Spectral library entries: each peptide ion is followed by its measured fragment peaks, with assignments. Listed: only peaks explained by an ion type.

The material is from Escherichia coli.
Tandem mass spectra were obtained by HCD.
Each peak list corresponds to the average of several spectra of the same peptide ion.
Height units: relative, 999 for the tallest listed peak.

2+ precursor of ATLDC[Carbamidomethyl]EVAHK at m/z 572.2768
129.102 266 y1-H2O
130.087 146 y1-NH3
133.043 60 immonium C(cam)
145.097 468 a2
147.113 213 y1
155.081 138 b2-H2O
173.092 441 b2
187.144 418 TL-CO internal
197.129 302 TL-H2O internal
209.104 211 AH internal
215.139 104 TL internal
266.161 285 y2-H2O
268.166 195 b3-H2O
276.065 70 DC[Carbamidomethyl] internal
284.172 489 y2
290.080 70 C[Carbamidomethyl]E internal
330.166 81 TLD internal
337.196 108 y3-H2O
355.210 422 y3
372.179 111 y6++
405.108 116 DC[Carbamidomethyl]E internal
429.693 120 y7++
454.277 194 y4
486.235 171 y8++
504.176 98 DC[Carbamidomethyl]EV internal
536.759 84 y9++
565.309 63 y5-H2O
583.319 156 y5
743.352 575 y6
840.368 134 y7-H2O
858.379 999 y7
971.463 461 y8
How sure: 99%

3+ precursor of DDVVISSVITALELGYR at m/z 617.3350
102.055 127 immonium E
136.076 999 immonium Y
158.092 124 y1-NH3
175.119 400 y1
203.067 77 a2
231.062 170 b2
330.131 154 b3
508.289 180 y4
637.334 132 y5
750.411 100 y6
821.457 100 y7
922.502 193 y8
1035.583 87 y9
How sure: 99%

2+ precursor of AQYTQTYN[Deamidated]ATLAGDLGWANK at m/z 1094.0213
159.077 113 N[Deamidated]A-CO internal
159.092 255 immonium W
183.076 423 b2-NH3
187.071 104 N[Deamidated]A internal
197.128 128 TL-H2O internal
200.103 999 b2
215.139 122 TL internal
242.150 94 LAG internal
244.108 108 GW internal
244.130 124 y2-NH3
261.155 328 y2
264.134 79 QY-CO internal
292.130 76 QY internal
332.192 362 y3
363.166 217 b3
446.202 135 b4-H2O
464.214 100 b4
518.273 155 y4
575.294 298 y5
688.376 330 y6
803.396 96 y7
860.428 230 y8
931.462 187 y9
1044.547 122 y10
1145.592 138 y11
1216.628 161 y12
1331.656 287 y13
1494.723 181 y14
1595.768 173 y15
How sure: 99%